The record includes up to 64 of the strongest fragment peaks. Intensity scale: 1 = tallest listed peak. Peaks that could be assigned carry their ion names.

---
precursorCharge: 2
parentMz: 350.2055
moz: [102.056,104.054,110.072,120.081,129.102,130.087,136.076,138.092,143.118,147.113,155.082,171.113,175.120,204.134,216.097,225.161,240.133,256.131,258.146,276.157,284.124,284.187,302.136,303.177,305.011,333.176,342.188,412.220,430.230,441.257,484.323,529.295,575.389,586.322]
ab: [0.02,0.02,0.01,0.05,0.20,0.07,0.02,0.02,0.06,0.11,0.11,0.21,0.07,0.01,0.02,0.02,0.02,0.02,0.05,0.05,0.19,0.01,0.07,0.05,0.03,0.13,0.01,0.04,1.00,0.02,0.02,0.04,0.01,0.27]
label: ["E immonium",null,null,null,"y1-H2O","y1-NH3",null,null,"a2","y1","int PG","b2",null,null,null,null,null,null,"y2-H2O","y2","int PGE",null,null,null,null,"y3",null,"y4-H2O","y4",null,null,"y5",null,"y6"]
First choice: IGVPGEK - confident
Formula: C31H54N8O10
Error: +0.2 ppm
Intensity explained: 83%
Bond coverage: 6 of 6
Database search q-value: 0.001
Residues the ladder does not order: none

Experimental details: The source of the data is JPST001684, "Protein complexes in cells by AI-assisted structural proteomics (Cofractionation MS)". This sample is of Bacillus subtilis subsp. subtilis str. 168 origin. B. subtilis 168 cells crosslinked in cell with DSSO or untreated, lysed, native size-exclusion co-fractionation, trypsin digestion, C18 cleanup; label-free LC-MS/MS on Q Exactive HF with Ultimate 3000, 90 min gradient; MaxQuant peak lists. Digestion of the proteins employed trypsin.